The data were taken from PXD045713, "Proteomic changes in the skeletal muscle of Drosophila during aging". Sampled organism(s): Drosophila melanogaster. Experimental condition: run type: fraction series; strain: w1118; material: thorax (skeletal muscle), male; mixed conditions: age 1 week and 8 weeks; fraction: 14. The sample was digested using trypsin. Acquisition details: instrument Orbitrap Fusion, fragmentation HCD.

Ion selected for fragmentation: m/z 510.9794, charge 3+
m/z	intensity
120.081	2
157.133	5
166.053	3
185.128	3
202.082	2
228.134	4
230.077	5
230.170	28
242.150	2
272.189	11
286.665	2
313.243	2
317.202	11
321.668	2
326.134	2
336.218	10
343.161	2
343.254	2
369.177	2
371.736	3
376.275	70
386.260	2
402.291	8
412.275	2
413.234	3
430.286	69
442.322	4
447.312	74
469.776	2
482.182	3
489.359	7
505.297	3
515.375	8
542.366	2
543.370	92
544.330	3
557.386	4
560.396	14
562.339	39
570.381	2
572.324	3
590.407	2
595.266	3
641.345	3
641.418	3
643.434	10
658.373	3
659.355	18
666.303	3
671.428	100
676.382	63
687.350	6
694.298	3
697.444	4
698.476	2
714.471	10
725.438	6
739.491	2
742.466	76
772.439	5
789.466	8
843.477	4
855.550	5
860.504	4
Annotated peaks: 376.275: y1 +K(+229.16), 447.312: y2 +A, 562.339: y3 +D, 676.382: y4 +N, 789.466: y5 +L, 860.504: y6 +A, 317.202: b1 +(+229.16)-S, 430.286: b2 +L, 543.370: b3 +L, 671.428: b4 +Q, 742.466: b5 +A, 855.550: b6 +L, 544.330: y3-H2O, 658.373: y4-H2O, 659.355: y4-NH3, 772.439: y5-NH3, 843.477: y6-NH3, 412.275: b2-H2O, 725.438: b5-NH3, 402.291: a2, 515.375: a3, 643.434: a4, 714.471: a5, 157.133: internal AL-CO, 185.128: internal AL, 202.082: internal ND-CO, 228.134: internal LN, 230.077: internal ND, 242.150: internal LQ, 343.161: internal LND, 230.170: intact tag
Candidate peptides: {"(+229.16)-SLLQALNDAK(+229.16)": "99%"}
Modifications: a TMT 6/10/11-plex tag on the N-terminus and a TMT 6/10/11-plex tag on K10 | Calculated monoisotopic mass: 1529.9183 Da | Explained intensity: 86% | Protein: Dynein heavy chain, cytoplasmic (Dhc64C, P37276) | Order taken from the database: none